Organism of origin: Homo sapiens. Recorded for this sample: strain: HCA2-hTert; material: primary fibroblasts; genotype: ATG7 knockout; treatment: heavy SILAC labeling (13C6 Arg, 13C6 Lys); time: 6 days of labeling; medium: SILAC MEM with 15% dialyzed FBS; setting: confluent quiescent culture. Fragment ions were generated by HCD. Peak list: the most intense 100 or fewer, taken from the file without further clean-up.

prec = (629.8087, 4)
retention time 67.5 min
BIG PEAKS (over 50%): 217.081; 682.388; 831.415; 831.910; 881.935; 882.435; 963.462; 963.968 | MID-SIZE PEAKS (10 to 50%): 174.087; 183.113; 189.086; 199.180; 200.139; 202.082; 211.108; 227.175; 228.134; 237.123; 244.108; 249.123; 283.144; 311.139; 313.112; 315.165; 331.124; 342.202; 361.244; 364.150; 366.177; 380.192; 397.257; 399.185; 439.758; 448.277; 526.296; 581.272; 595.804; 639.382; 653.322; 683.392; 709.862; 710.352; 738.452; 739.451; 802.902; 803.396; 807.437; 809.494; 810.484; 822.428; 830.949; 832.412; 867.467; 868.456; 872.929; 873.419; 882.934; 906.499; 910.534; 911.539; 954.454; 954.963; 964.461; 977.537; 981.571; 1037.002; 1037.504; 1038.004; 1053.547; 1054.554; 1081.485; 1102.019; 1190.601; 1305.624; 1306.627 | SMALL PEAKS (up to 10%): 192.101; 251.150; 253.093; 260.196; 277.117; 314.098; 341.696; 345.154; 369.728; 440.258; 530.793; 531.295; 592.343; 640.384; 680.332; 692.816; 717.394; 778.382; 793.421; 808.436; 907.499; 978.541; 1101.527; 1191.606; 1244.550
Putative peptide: INSEFYTGWLDHWGQPHSTIK
Conf.: confident, 99%
Could also be: none found
Chemical formula: C117H162N30O33; Organism: Homo sapiens; Measured neutral mass: 2515.206 Da
Marked peaks:
int NS-28 174.09
int ST 189.09
a(2) 200.14
int NS 202.08
b(2)-17 211.11
int SE 217.08
b(2) 228.13
int GW 244.11
int EF-28 249.12
int DH 253.09
y(2) 260.20
int EF 277.12
int FY-28 283.14
int FY 311.14
int NSE-18 313.11
b(3) 315.17
int NSE 331.12
y(6)^2 341.70
int TGW 345.15
y(3) 361.24
int SEF 364.15
int LDH 366.18
y(4) 448.28
y(10)^2 595.80
y(11)^2 653.32
y(6) 682.39
y(6) M+1 683.39
y(12)^2 709.86
y(7)-17 793.42
y(13)^2 802.90
y(14)^2 831.42
y(14)^2 M+1 831.91
y(14)^2 M+2 832.41
y(8) 867.47
y(15)-18^2 872.93
y(15)-17^2 873.42
y(15)^2 881.94
y(15)^2 M+1 882.44
y(15)^2 M+2 882.93
y(16)-18^2 954.45
y(16)-17^2 954.96
y(16)^2 963.46
y(16)^2 M+1 963.97
y(16)^2 M+2 964.46
y(17)^2 1037.00
y(17)^2 M+1 1037.50
y(17)^2 M+2 1038.00
y(9) 1053.55
y(9) M+1 1054.55
y(18)^2 1101.53
y(18)^2 M+1 1102.02
y(10) 1190.60
y(10) M+1 1191.61
y(11) 1305.62
y(11) M+1 1306.63